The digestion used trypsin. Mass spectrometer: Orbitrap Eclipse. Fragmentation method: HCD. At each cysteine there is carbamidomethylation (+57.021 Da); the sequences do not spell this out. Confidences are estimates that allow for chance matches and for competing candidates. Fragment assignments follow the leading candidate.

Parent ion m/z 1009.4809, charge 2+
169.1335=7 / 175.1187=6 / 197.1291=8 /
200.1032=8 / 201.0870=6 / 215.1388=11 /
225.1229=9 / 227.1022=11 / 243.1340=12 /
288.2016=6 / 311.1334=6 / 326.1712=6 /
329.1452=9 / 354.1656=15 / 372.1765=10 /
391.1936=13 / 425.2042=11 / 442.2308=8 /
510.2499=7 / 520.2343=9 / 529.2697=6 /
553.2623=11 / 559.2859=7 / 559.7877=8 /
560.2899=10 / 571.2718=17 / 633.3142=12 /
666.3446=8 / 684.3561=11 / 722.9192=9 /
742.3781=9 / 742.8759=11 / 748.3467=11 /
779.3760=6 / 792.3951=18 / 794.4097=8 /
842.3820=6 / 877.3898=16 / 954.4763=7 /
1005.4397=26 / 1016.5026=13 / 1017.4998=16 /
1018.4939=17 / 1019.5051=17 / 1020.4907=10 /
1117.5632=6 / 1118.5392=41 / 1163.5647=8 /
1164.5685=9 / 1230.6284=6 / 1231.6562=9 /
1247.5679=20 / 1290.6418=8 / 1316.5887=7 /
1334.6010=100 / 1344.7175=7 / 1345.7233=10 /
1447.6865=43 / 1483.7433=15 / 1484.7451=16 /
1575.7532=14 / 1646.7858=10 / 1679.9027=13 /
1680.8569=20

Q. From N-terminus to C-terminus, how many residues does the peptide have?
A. 17 amino acid residues.

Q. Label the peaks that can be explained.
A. 175.1187 is y1, 200.1032 is internal-AQ, 201.0870 is internal-EA, 215.1388 is a2, 225.1229 is b2-H2O, 243.1340 is b2, 311.1334 is internal-EAQ-H2O, 329.1452 is internal-EAQ, 354.1656 is b3-H2O, 372.1765 is b3, 391.1936 is y3, 425.2042 is b4-H2O, 442.2308 is internal-LEAQ, 520.2343 is y4, 553.2623 is b5-H2O, 571.2718 is b5, 633.3142 is y5, 666.3446 is b6-H2O, 684.3561 is b6, 748.3467 is y6, 779.3760 is y13-H2O(2+), 877.3898 is y7, 1005.4397 is y8, 1118.5392 is y9, 1247.5679 is y10, 1316.5887 is y11-H2O, 1334.6010 is y11, 1447.6865 is y12, 1575.7532 is y13, 1646.7858 is y14

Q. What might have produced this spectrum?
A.
- ELEAQISELQEDLESER (firm)

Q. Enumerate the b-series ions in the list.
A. b2, b3, b5 and b6.

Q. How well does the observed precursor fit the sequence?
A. Against the calculated m/z of 1009.4817, the error is -0.7 ppm.